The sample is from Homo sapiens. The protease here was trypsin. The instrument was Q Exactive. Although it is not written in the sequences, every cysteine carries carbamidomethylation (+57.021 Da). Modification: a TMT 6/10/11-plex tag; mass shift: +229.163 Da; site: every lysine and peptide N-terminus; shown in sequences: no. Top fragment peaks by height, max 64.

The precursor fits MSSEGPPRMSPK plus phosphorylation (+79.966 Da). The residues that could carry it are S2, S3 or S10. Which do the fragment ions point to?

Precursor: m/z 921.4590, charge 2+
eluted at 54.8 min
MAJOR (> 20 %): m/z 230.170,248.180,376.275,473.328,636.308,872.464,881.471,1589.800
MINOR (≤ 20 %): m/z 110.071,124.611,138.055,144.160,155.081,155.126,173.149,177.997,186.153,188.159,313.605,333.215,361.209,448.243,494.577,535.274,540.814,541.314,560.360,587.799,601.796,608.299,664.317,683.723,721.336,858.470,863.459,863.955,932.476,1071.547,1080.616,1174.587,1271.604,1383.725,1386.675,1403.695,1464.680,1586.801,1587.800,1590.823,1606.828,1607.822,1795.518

The position is S10, as in MSSEGPPRMS[+79.9663]PK. A modification at S10 accounts for b4+ at 664.317, b5+ at 721.336 and b8+ at 1071.547, whereas one at S3 does not. The fragment evidence, b4+ at 664.317, b5+ at 721.336 and b8+ at 1071.547, agrees with S10 but not with S2.

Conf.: very high
Labelled peaks: y1+ 376.275 | y2+ 473.328 | b1+ 361.209 | b2+ 448.243 | b3+ 535.274 | b4+ 664.317 | b5+ 721.336 | b8+ 1071.547 | b9++ 601.796 | y8-H3PO4+ 1080.616 | y8-H3PO4++ 540.814 | y11-H3PO4+ 1383.725 | y11-NH3+ 1464.680 | b10-H3PO4+ 1271.604 | b10-H3PO4++ 636.308 | a1+ 333.215 | p-H3PO4++ 872.464 | internal GP 155.081 | intact tag 230.170